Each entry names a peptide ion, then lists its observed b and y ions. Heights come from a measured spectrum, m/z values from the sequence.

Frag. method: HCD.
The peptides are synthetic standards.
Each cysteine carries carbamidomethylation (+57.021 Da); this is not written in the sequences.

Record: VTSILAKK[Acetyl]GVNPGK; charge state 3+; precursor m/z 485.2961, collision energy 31
(147.113 m/z, 8.0) <y1>
(201.123 m/z, 58.0) <b2>
(204.134 m/z, 9.0) <y2>
(301.187 m/z, 74.0) <y3>
(371.216 m/z, 1.0) <y7²⁺>
(415.230 m/z, 21.0) <y4>
(435.264 m/z, 20.0) <y8²⁺>
(470.782 m/z, 33.0) <y9²⁺>
(514.298 m/z, 3.0) <y5>
(527.324 m/z, 67.0) <y10²⁺>
(571.320 m/z, 33.0) <y6>
(583.866 m/z, 26.0) <y11²⁺>
(627.382 m/z, 100.0) <y12²⁺>
(677.906 m/z, 67.0) <y13²⁺>
(741.425 m/z, 36.0) <y7>
(869.520 m/z, 26.0) <y8>
(940.557 m/z, 44.0) <y9>
(1053.641 m/z, 21.0) <y10>

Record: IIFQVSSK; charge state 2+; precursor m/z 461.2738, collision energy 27
(227.175 m/z, 22.0) <b2>
(234.145 m/z, 2.0) <y2>
(321.177 m/z, 9.0) <y3>
(348.190 m/z, 4.0) <y6²⁺>
(404.732 m/z, 2.0) <y7²⁺>
(420.245 m/z, 10.0) <y4>
(548.304 m/z, 8.0) <y5>
(695.372 m/z, 100.0) <y6>
(808.456 m/z, 15.0) <y7>

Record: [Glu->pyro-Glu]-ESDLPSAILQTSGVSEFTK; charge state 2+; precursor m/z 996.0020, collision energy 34
(147.113 m/z, 30.0) <y1>
(248.160 m/z, 29.0) <y2>
(314.098 m/z, 13.0) <b3>
(395.229 m/z, 40.0) <y3>
(427.182 m/z, 100.0) <b4>
(611.304 m/z, 67.0) <y5>
(682.304 m/z, 18.0) <b7>
(710.372 m/z, 12.0) <y6>
(767.393 m/z, 37.0) <y7>
(782.914 m/z, 13.0) <y15²⁺>
(795.388 m/z, 13.0) <b8>
(854.425 m/z, 42.0) <y8>
(908.472 m/z, 5.0) <b9>
(955.473 m/z, 62.0) <y9>
(1083.532 m/z, 45.0) <y10>
(1196.616 m/z, 93.0) <y11>
(1309.700 m/z, 38.0) <y12>
(1380.737 m/z, 14.0) <y13>
(1467.769 m/z, 13.0) <y14>
(1564.822 m/z, 23.0) <y15>